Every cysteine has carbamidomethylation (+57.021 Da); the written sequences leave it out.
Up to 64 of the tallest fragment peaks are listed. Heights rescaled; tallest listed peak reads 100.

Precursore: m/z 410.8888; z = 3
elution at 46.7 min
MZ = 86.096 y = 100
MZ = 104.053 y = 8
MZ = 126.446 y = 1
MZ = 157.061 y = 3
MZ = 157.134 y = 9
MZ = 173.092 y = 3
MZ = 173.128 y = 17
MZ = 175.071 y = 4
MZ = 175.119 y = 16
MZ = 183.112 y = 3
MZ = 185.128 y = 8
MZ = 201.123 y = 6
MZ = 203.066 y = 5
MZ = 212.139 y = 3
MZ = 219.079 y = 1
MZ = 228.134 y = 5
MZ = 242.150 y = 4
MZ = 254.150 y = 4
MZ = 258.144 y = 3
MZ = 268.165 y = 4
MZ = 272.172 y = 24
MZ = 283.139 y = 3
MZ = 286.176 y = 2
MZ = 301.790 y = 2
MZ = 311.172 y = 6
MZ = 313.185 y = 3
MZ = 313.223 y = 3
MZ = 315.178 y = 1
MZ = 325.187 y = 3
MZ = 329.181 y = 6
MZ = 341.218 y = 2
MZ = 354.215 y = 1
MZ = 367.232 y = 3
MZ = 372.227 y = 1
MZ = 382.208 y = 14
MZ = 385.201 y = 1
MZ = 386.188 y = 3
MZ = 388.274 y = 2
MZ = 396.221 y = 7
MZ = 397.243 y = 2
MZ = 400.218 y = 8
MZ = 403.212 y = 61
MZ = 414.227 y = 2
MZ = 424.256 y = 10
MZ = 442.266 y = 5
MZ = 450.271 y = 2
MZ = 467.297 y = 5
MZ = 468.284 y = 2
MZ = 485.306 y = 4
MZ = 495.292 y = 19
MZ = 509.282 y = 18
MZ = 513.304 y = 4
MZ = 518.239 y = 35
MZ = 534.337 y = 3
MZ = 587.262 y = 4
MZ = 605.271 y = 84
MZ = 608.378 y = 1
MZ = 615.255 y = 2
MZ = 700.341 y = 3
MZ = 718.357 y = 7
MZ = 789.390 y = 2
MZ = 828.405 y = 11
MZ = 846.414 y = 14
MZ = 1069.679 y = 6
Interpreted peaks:
imm. L/I: 86.10
imm. M: 104.05
a(2): 157.13
int(AT): 173.09
int(TV-28): 173.13
int(SD-28): 175.07
y(1): 175.12
int(TV-18): 183.11
b(2): 185.13
int(TV): 201.12
int(SD): 203.07
int(VGA): 228.13
int(GAL): 242.15
int(TVG): 258.14
b(3)-18: 268.17
y(2): 272.17
b(3): 286.18
int(ATVG): 329.18
int(VGAL): 341.22
b(4)-18: 367.23
y(3)-18: 385.20
y(3)-17: 386.19
y(3): 403.21
b(5)-18: 424.26
b(5): 442.27
a(6): 485.31
b(6)-18: 495.29
b(6): 513.30
y(4): 518.24
y(5)-18: 587.26
y(5): 605.27
b(7)-18: 608.38
y(6)-18: 700.34
y(6): 718.36
y(7): 789.39
y(8)-18: 828.41
y(8): 846.41
What it could be:
* IATVGALSDMPR 0.99
PTMs: none | Elemental formula: C52H91N15O17S | Precursor error: +0.6 ppm | Explained intensity: 82% | Protein match: Uncharacterized protein (SMACR_01351, A0A8S8ZR45) | Location: 429-440 | Species: Sordaria macrospora | Measured neutral mass: 1229.645 Da

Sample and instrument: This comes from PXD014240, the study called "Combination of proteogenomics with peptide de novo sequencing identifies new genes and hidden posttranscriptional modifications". Source organism: Sordaria macrospora. Proteolysis was carried out with trypsin.